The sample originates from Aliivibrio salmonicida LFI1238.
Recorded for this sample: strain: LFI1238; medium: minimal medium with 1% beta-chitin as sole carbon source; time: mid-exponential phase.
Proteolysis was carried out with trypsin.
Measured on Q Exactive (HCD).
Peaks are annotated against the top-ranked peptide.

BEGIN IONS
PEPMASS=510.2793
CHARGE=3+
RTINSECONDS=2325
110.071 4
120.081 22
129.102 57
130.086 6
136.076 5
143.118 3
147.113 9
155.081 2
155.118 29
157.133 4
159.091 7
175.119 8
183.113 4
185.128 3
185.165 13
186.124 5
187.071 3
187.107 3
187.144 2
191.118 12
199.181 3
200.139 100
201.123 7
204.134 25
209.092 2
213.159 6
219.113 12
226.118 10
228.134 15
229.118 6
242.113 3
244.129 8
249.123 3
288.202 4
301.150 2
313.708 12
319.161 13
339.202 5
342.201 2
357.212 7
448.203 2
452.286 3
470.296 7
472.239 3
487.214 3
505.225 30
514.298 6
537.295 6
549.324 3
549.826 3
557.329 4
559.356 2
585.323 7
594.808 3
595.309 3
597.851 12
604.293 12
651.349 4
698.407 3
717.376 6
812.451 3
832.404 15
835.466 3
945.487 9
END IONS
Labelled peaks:
ion	m/z
y1 +K	147.113
y2 +G	204.134
y3 +D	319.161
y4 +E	448.203
y5 +G	505.225
y6 +V	604.293
y7 +L	717.376
y8 +D	832.404
y9 +I	945.487
y10++ +K	537.295
y11++ +D	594.808
y12++ +L	651.349
b2 +(cam)-GI	228.134
b7	812.451
y1-H2O	129.102
y1-NH3	130.086
y2-H2O	186.124
y2-NH3	187.107
y3-H2O	301.150
y5-H2O	487.214
a2	200.139
internal-LV-CO	185.165
internal-GE	187.071
internal-LD-CO	201.123
internal-LV	213.159
internal-LD	229.118
internal-DK	244.129
internal-ILD	342.201
internal-LDK	357.212
internal-ILDK	470.296
internal-DKID	472.239
y11++ 13C	595.309
Possible identities:
* (cam)-GILDKIDLVGEDGK	70%
Precursor neutral mass: 1527.816 Da